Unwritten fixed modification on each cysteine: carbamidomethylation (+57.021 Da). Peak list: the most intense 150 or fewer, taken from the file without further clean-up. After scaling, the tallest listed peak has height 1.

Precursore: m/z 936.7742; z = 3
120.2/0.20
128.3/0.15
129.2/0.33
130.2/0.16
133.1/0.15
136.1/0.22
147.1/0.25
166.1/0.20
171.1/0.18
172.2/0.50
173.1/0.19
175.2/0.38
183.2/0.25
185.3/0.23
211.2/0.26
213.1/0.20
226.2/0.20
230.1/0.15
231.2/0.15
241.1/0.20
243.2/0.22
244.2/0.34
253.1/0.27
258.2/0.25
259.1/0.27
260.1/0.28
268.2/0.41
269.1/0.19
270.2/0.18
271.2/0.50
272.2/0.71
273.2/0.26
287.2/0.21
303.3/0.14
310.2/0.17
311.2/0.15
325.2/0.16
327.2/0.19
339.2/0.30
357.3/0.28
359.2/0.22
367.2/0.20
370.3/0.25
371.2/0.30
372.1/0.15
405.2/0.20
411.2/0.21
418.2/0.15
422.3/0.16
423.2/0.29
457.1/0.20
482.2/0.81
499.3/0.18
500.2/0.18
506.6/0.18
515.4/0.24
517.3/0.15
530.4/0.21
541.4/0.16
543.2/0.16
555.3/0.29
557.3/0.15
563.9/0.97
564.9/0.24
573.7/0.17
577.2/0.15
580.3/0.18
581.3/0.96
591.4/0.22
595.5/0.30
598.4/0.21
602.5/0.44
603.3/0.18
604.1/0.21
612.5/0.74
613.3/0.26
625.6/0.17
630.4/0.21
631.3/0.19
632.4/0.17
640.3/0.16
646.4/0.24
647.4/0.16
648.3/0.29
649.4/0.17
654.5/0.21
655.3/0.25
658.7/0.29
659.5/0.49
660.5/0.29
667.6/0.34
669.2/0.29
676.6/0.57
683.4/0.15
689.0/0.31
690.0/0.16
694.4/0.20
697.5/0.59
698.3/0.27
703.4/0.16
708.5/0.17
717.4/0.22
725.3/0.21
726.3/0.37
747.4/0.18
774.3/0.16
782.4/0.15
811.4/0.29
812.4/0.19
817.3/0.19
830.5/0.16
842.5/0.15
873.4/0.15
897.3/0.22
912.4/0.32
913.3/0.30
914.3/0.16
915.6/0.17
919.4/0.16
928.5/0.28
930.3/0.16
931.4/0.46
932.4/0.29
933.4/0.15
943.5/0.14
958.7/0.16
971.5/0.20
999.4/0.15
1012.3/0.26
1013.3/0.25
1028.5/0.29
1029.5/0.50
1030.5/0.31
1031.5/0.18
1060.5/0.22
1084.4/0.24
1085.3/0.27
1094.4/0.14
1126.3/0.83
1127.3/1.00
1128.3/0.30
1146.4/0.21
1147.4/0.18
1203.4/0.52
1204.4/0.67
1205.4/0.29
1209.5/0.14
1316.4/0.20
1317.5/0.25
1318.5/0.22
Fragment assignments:
mz,ion
175.2,y1 +R
418.2,y3 +KD
648.3,y5 +TE
811.4,y6 +Y
912.4,y7 +T
1146.4,y9 +SF
1203.4,y10 +G
602.5,y10 2+
1316.4,y11 +I
658.7,y11 2+
708.5,y12 2+ +V
676.6,y18 3+
782.4,b5
897.3,b6 +D
1012.3,b7 +D
1126.3,b8 +N
563.9,b8 2+
612.5,b9 2+ +P
697.5,b11 2+ +LG
999.4,b17 2+
1317.5,b22 2+
120.2,F immonium
136.1,Y immonium
1147.4,y9 isotope
Peptide call: [Acetyl]-YRYEQDDNPLGVIGSFTYTEKDR - favoured
Precursor neutral mass: 2807.301 Da

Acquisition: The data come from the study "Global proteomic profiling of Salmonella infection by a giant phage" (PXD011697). Sample species: Salmonella phage SPN3US. Recorded for this sample: material: cells; medium: M9CA medium with glucose. Proteolysis: trypsin. Tandem mass spectra were obtained on Orbitrap Fusion Lumos. Fragment m/z values are accurate only to about 0.5.